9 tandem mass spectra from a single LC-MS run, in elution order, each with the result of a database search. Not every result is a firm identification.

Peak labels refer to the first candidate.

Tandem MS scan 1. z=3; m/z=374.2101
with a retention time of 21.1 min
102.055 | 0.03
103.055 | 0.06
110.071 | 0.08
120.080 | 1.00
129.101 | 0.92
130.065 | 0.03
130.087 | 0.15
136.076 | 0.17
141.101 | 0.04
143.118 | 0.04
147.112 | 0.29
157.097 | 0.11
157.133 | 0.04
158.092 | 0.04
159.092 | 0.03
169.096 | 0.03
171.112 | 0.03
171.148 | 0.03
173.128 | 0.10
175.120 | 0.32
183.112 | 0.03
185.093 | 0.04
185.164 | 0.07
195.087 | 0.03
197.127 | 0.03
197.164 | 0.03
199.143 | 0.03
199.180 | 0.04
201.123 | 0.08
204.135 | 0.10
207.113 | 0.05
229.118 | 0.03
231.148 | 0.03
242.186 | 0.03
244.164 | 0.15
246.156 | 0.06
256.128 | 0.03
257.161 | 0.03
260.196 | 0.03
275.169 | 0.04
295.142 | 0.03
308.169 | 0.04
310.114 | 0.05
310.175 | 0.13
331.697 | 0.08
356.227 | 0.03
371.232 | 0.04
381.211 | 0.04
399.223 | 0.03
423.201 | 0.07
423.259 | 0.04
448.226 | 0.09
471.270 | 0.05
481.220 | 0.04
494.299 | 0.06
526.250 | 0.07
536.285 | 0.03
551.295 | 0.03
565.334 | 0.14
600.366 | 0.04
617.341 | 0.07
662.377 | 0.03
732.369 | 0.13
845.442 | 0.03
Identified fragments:
147.112  y1
310.175  y2
423.259  y3
617.341  y5
732.369  y6
845.442  y7
129.101  y1-H2O
130.087  y1-NH3
308.169  internal GHL
310.114  internal N[+0.9840]GH
423.201  internal LN[+0.9840]GH
110.071  imm H
120.080  imm F
136.076  imm Y
ID: FKLN[+0.9840]GHLYK, firm

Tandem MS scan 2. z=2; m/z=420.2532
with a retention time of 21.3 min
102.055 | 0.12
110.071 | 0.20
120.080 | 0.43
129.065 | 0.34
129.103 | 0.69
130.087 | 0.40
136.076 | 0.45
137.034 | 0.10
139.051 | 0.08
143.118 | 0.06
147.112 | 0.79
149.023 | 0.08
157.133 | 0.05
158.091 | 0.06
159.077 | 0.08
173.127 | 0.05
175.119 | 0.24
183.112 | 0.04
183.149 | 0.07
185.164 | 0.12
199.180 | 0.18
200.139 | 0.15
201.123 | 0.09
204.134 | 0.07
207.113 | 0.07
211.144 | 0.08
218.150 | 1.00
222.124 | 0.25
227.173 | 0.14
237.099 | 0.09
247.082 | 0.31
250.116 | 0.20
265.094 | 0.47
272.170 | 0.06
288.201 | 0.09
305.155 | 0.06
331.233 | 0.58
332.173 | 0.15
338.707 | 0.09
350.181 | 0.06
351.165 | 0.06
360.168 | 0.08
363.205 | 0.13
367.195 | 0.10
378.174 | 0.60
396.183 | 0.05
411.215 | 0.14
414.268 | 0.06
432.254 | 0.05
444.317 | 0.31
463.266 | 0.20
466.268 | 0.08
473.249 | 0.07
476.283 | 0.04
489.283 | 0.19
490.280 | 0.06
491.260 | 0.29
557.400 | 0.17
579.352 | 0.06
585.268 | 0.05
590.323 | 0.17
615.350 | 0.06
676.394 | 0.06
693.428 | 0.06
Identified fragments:
147.112  y1
218.150  y2
331.233  y3
444.317  y4
557.400  y5
396.183  b3
129.103  y1-H2O
130.087  y1-NH3
200.139  y2-H2O
201.123  y2-NH3
693.428  y6-NH3
265.094  b2-H2O
378.174  b3-H2O
491.260  b4-H2O
102.055  a1
199.180  internal IL-CO
227.173  internal IL
110.071  imm H
ID: EH[+15.9949]ILLAK, fair

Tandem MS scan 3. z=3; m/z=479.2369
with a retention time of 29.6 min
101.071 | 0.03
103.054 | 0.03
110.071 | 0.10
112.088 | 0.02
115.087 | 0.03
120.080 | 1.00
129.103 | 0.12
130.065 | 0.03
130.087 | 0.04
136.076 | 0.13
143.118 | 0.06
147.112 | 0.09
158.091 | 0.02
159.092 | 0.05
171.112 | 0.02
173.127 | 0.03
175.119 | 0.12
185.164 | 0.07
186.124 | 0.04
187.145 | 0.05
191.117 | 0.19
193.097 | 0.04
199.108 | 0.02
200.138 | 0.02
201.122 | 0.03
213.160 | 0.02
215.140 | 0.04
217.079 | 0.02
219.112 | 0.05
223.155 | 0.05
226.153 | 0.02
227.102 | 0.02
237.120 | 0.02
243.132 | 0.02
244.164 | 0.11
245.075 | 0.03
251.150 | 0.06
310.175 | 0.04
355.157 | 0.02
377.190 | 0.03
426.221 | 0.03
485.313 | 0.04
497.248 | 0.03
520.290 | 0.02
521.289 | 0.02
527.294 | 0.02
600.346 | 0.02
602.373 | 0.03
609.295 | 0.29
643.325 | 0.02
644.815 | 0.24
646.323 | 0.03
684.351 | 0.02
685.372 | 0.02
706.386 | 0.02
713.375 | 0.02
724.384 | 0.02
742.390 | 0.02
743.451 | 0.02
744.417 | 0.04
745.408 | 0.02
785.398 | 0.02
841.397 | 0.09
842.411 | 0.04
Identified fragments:
175.119  y1
841.397  y6
609.295  y9^2
644.815  y10^2
219.112  b2
158.091  y1-NH3
191.117  a2
377.190  internal GYR
101.071  imm Q
112.088  imm R-NH3
120.080  imm F
136.076  imm Y
ID: FAGYRPQFYMR, tentative

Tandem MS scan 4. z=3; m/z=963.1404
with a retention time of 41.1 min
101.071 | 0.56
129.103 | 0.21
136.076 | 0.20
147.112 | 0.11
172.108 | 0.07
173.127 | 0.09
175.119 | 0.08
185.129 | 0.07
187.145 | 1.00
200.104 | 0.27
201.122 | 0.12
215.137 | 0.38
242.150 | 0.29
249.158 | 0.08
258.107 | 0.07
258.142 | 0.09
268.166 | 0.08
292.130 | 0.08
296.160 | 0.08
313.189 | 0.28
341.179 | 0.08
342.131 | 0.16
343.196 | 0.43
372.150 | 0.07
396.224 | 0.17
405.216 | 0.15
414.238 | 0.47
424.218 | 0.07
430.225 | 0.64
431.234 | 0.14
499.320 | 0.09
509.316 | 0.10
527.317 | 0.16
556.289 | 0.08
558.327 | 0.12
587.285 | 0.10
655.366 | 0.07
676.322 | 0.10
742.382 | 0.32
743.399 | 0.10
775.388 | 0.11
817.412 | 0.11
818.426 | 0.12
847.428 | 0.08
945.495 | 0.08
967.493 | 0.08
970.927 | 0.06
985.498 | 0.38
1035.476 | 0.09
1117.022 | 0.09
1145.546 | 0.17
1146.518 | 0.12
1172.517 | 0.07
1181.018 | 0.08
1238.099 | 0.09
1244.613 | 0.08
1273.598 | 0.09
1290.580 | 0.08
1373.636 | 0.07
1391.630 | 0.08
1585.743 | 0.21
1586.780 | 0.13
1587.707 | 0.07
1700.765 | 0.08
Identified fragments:
147.112  y1
430.225  y4
558.327  y5
817.412  y7
985.498  y9
1145.546  y10
1244.613  y11
1373.636  y12
1585.743  y14
1035.476  y18^2
1117.022  y19^2
215.137  b2
343.196  b3
414.238  b4
527.317  b5
655.366  b6
818.426  b7
129.103  y1-H2O
258.142  y2-H2O
742.382  y6-H2O
967.493  y9-H2O
1172.517  y20-NH3^2
396.224  b4-H2O
509.316  b5-H2O
187.145  a2
499.320  a5
172.108  internal QA-CO
185.129  internal AL
200.104  internal QA
242.150  internal LQ
258.107  internal QE
292.130  internal QY
342.131  internal PDE
372.150  internal QEN
556.289  internal PAGW[+15.9949]K
101.071  imm Q
136.076  imm Y
ID: TLQALQYIQENPDEVC[+57.0215]PAGW[+15.9949]KPGEK, fair

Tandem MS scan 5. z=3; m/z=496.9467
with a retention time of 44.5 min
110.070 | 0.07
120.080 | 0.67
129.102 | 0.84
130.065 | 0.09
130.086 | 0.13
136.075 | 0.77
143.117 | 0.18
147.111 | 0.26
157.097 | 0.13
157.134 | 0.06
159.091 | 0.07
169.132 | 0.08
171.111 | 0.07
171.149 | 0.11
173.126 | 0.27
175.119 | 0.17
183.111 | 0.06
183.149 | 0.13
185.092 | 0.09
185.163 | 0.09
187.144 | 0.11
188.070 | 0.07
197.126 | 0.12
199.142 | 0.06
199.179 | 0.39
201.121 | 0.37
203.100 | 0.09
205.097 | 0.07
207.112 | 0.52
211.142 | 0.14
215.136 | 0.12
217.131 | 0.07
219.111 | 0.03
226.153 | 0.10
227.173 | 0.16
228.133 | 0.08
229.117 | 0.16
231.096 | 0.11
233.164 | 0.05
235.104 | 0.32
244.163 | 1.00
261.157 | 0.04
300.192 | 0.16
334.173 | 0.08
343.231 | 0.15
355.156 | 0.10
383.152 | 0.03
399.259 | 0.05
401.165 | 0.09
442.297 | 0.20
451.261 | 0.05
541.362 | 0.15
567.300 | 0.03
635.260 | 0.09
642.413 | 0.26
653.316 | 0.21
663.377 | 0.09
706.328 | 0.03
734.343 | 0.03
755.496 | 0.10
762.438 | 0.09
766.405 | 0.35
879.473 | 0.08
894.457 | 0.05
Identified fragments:
147.111  y1
244.163  y2
343.231  y3
442.297  y4
541.362  y5
642.413  y6
755.496  y7
235.104  b2
334.173  b3
635.260  b6
129.102  y1-H2O
130.086  y1-NH3
226.153  y2-H2O
207.112  a2
399.259  internal TVVV
401.165  internal VEN[+0.9840]G
136.075  imm Y
ID: AYVEN[+0.9840]GVLTVVVPK, good

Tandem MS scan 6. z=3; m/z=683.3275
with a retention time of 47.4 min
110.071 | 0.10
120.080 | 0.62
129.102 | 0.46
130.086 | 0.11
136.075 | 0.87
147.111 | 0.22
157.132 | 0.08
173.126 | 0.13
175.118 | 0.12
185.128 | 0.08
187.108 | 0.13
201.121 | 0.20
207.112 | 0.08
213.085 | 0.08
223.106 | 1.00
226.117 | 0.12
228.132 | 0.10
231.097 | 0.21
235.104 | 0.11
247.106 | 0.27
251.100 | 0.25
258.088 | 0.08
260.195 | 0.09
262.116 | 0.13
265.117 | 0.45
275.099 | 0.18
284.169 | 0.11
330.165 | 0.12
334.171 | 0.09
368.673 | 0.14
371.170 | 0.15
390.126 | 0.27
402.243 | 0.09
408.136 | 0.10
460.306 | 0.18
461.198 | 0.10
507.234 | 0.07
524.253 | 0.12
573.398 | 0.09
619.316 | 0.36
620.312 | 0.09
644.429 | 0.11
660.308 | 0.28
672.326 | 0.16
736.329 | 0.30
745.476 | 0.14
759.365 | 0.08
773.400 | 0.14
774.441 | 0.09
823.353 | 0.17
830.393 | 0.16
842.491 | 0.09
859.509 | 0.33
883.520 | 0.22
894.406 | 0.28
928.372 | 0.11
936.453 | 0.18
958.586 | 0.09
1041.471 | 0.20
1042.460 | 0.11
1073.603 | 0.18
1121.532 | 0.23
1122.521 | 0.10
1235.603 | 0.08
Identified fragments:
147.111  y1
524.253  y4
736.329  y6
368.673  y6^2
823.353  y7
894.406  y8
262.116  b3
928.372  b8
1041.471  b9
129.102  y1-H2O
130.086  y1-NH3
507.234  y4-NH3
759.365  y7-CH4SO
120.080  imm F
ID: GGFM[+15.9949]EFDKLIASPDM[+15.9949]MVK, speculative; GGFM[+15.9949]EFDKLIASPDMM[+15.9949]VK, speculative

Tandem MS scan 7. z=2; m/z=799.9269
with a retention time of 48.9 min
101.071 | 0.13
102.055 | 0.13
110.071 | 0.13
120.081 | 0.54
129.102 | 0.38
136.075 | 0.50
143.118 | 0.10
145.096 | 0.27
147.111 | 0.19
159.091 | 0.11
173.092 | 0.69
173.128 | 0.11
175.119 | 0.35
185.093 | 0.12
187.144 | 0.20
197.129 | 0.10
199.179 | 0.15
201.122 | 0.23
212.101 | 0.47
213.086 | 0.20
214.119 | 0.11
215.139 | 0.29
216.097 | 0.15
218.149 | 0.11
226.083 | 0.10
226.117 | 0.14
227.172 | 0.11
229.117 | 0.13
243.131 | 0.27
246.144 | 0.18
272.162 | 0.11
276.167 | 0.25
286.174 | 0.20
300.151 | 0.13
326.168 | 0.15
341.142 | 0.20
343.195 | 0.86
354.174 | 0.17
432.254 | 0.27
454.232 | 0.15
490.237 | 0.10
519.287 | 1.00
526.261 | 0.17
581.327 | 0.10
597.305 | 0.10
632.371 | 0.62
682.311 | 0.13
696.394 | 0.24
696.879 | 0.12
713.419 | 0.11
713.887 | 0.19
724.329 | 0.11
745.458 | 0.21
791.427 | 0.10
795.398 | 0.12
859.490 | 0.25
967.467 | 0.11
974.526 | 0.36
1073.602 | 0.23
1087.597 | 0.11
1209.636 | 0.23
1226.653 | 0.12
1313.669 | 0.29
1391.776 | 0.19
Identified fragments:
175.119  y1
276.167  y2
432.254  y4
519.287  y5
632.371  y6
745.458  y7
859.490  y8
974.526  y9
1073.602  y10
1226.653  y11
1313.669  y12
713.887  y13^2
173.092  b2
286.174  b3
526.261  b5
967.467  b9
1209.636  y11-NH3
145.096  a2
791.427  precursor-NH3^2
173.128  internal LS-CO
201.122  internal LS
272.162  internal ALS
354.174  internal LSH[+15.9949]
110.071  imm H
ID: TALSH[+15.9949]VDNLISGVTR, good

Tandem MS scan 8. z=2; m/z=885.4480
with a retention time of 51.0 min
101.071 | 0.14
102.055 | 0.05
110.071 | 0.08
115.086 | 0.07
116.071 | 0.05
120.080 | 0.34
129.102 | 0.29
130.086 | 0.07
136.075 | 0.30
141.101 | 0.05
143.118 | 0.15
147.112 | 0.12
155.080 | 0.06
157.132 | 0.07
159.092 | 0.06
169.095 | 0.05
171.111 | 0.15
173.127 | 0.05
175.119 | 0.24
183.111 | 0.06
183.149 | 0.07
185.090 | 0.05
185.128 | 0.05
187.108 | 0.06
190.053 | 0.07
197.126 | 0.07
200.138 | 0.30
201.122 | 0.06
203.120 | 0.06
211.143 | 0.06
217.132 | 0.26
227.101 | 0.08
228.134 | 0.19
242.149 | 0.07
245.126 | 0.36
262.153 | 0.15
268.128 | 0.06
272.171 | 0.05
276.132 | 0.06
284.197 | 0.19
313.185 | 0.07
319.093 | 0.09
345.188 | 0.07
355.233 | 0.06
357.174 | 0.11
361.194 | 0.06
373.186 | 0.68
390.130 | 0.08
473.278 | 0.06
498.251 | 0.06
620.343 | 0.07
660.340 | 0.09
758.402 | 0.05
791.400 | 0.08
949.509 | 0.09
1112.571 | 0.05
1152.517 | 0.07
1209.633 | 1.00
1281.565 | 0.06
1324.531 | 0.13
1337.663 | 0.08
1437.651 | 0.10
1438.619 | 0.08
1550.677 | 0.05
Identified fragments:
175.119  y1
473.278  y4
620.343  y5
949.509  y8
1112.571  y9
1209.633  y10
1337.663  y11
791.400  y13^2
660.340  y11-H2O^2
268.128  b3-H2O
373.186  internal PFQ
101.071  imm Q
120.080  imm F
136.075  imm Y
ID: STPFQPYSE[+14.0157]VFGLQR, fair; STPFQPYSE[+14.0157]VFGIQR, speculative

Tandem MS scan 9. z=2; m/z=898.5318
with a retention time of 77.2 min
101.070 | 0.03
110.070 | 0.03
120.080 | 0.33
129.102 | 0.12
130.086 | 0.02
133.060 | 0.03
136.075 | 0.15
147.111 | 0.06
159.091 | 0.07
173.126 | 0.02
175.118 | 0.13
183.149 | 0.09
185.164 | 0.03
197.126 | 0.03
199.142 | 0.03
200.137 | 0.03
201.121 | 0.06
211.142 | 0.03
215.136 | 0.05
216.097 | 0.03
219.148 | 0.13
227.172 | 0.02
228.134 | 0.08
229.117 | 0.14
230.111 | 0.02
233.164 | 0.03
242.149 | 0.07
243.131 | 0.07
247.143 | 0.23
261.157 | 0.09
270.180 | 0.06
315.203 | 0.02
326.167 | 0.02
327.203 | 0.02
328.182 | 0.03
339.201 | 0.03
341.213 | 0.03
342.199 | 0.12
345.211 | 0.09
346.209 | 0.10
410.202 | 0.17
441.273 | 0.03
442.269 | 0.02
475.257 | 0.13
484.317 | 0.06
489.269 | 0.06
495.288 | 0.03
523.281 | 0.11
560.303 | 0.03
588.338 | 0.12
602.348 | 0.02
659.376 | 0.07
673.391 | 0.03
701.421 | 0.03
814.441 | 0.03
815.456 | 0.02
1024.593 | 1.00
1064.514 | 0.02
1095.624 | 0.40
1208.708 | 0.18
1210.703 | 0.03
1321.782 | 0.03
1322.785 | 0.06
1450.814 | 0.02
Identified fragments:
175.118  y1
484.317  y4
814.441  y7
1024.593  y9
1095.624  y10
1208.708  y11
1321.782  y12
1450.814  y13
247.143  b2
346.209  b3
475.257  b4
588.338  b5
701.421  b6
219.148  a2
183.149  internal PL-CO
199.142  internal VV
201.121  internal VQ[+0.9840]-CO
211.142  internal PL
215.136  internal Q[+0.9840]L-CO
227.172  internal LL
229.117  internal VQ[+0.9840]
243.131  internal Q[+0.9840]L
339.201  internal APLG
342.199  internal VQ[+0.9840]L
120.080  imm F
ID: FVVQ[+0.9840]LLAPLGC[+57.0215]LPIVR, firm

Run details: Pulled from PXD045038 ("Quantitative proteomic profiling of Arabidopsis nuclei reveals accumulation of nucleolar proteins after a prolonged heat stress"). organism=Arabidopsis thaliana. Sample details: strain: Col-0; material: seedling nuclei; time: 15-day-old seedlings; medium: MS medium with 1% sucrose; extract: nuclear protein extract. Digestion enzyme: trypsin. Data were collected on Q Exactive Plus.